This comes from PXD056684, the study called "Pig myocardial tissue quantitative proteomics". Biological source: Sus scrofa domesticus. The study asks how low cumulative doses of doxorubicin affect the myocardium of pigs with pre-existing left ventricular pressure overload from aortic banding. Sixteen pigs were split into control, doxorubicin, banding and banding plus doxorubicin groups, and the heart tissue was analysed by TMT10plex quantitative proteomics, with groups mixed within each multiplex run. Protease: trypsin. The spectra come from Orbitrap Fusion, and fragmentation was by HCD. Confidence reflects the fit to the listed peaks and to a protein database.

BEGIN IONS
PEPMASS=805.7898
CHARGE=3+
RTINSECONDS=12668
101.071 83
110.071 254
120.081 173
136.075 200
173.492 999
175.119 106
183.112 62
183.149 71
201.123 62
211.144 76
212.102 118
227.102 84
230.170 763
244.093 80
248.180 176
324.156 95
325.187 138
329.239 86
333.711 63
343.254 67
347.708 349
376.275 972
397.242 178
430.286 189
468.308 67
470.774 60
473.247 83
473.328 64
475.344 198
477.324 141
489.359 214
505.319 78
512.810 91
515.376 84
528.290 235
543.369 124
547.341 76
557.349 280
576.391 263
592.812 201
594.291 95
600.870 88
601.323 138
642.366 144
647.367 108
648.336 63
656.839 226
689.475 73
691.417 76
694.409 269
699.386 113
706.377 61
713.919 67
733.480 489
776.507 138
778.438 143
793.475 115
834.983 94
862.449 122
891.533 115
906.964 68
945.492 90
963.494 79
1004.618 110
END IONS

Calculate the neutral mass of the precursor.
M = (m/z − 1.00728) × 3 = 2414.348 Da.

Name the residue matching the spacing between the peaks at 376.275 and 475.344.
Measured gap 99.069 versus residue mass 99.068: a match to valine (V).

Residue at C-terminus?
K = lysine.

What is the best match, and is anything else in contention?
- [TMT6plex]-LVDHVFDEQVIDSLTVK[TMT6plex] - 99%

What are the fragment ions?
376.28 y1 +K[TMT6plex] | 475.34 y2 +V | 576.39 y3 +T | 689.48 y4 +L | 776.51 y5 +S | 891.53 y6 +D | 1004.62 y7 +I | 343.25 b1 +[TMT6plex]-L | 557.35 b3 +VD | 694.41 b4 +H | 347.71 b4(2+) | 793.48 b5 +V | 397.24 b5(2+) | 470.77 b6(2+) +F | 528.29 b7(2+) +D | 592.81 b8(2+) +E | 656.84 b9(2+) +Q | 706.38 b10(2+) +V | 183.11 SL-H2O internal | 201.12 SL internal | 101.07 imm Q | 110.07 imm H | 120.08 imm F | 230.17 cleaved tag

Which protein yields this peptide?
Dolichyl-diphosphooligosaccharide--protein glycosyltransferase subunit 1 (RPN1, Q9GMB0), residues 356 to 372; the same sequence is also encoded elsewhere (other genes: 17).

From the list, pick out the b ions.
b1, b3, b4, b5, b6, b7, b8, b9 and b10.